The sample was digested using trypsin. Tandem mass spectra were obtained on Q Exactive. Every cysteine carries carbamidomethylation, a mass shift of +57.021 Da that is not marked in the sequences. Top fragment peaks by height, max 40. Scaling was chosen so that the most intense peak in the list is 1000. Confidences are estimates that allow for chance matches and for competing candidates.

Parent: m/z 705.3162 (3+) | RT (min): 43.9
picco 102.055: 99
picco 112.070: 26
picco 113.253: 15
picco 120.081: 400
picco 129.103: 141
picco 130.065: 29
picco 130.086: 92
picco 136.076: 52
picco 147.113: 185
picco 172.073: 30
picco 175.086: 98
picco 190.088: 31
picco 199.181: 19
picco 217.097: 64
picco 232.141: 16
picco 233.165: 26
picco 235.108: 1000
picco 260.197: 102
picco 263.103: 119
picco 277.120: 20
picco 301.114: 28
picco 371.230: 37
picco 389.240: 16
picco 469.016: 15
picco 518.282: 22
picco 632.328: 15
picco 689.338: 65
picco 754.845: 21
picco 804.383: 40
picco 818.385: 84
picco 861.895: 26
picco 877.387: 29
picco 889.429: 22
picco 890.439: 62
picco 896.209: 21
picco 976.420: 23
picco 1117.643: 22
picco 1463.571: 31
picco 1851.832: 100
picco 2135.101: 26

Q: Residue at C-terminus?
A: K, that is, lysine.

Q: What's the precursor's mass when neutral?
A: First m/z − 1.00728, then × 3: 2112.927 Da.

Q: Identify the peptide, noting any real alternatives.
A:
#1 DFEDVDRFNSAEGNEELK	very high

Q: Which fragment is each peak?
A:
m/z 102.055: imm. E
m/z 120.081: imm. F
m/z 129.103: y1-H2O
m/z 130.086: y1-NH3
m/z 147.113: y1
m/z 172.073: internal GN
m/z 235.108: a2
m/z 260.197: y2
m/z 263.103: b2
m/z 277.120: internal FE
m/z 301.114: internal EGN
m/z 371.230: y3-H2O
m/z 389.240: y3
m/z 518.282: y4
m/z 632.328: y5
m/z 689.338: y6
m/z 754.845: y13²⁺
m/z 804.383: y14²⁺
m/z 818.385: y7
m/z 861.895: y15²⁺
m/z 889.429: y8
m/z 1851.832: y16

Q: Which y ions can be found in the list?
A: y1, y2, y3, y4, y5, y6, y7, y8, y13, y14, y15 and y16.

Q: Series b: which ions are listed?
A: b2.

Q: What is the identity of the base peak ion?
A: The identity of the m/z 235.108 peak is a2: the first 2 residues (DF), charge 1+, minus CO.